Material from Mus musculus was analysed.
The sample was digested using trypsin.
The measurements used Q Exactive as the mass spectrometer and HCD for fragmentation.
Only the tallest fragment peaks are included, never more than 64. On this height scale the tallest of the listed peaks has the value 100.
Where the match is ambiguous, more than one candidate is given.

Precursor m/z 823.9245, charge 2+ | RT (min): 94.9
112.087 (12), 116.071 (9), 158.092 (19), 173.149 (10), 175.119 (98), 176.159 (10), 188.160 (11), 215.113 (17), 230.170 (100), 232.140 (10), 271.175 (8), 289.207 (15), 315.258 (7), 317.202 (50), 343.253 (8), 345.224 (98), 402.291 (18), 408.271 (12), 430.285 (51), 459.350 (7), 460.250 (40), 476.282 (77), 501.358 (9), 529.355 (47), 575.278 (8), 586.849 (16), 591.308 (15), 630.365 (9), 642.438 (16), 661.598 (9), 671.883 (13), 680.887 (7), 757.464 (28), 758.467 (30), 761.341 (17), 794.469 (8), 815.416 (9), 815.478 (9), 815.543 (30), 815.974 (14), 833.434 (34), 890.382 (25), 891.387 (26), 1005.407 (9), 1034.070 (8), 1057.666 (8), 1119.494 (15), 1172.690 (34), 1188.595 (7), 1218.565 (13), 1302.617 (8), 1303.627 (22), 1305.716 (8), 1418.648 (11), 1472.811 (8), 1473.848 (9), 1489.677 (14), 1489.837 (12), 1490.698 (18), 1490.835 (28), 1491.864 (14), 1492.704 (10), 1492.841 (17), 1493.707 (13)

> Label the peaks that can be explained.
y1 175.119 | y2 232.140 | y3 345.224 | y4 460.250 | y5 575.278 | y7 761.341 | y8 890.382 | y9 1005.407 | b1 317.202 | b2 430.285 | b3 529.355 | b4 642.438 | b5 757.464 | b10 1302.617 | y1-17 158.092 | y2-17 215.113 | a1 289.207 | a2 402.291 | a3 501.358 | p-17(2+) 815.416 | imm R-17 112.087 | cleaved tag 230.170 | y8 13C 891.387

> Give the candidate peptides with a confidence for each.
(+229.16)-SLVIDEGEDDLGR
Chance of being right: 99%
Looks chimeric with: (+229.16)-LK(+229.16)DLEDSTLR, 2+, precursor 824.49. Ions: y4 476.282 | y5 591.308 | b3 815.543 | y7 833.434 | b5 1057.666 | b6 1172.690 | y9 1305.716 | b9 1473.848